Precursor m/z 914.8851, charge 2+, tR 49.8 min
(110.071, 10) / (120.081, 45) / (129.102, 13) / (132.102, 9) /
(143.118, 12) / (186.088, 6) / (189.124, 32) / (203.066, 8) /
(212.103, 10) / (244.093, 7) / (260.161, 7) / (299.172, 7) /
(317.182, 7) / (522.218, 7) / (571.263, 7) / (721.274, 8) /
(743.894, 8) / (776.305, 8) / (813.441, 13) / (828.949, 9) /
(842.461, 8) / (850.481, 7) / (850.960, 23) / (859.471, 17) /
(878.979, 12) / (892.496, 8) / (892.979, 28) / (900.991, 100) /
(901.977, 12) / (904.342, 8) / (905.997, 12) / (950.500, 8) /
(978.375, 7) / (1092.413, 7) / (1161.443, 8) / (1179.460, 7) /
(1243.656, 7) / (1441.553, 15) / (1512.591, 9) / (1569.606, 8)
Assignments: 132.10 y1; 189.12 y2; 260.16 y3; 317.18 y4; 203.07 b2; 904.34 b8; 1179.46 b11; 1441.55 b13; 721.27 b13(2+); 1512.59 b14; 1569.61 b15; 299.17 y4-H2O; 1161.44 b11-H2O; 776.31 b15-H2O(2+); 186.09 int. GAG; 244.09 int. DAG; 110.07 imm H; 120.08 imm F
Top candidate: SDFNSDTHSSTFDAGAGI
How sure: 90%
Monoisotopic mass: 1827.7548 Da | Error: +0.5 ppm | Explained intensity: 38% | Bond coverage: 8 of 17 | Protein match: Glyceraldehyde-3-phosphate dehydrogenase (GAPDH, P04406) | Residues: 284-301 | Protein's organism: Homo sapiens

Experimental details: Organisms in this study: Escherichia coli and Homo sapiens. Sample conditions: strain: A549; material: cells. Protease: none. Setup: Orbitrap Exploris 480, HCD.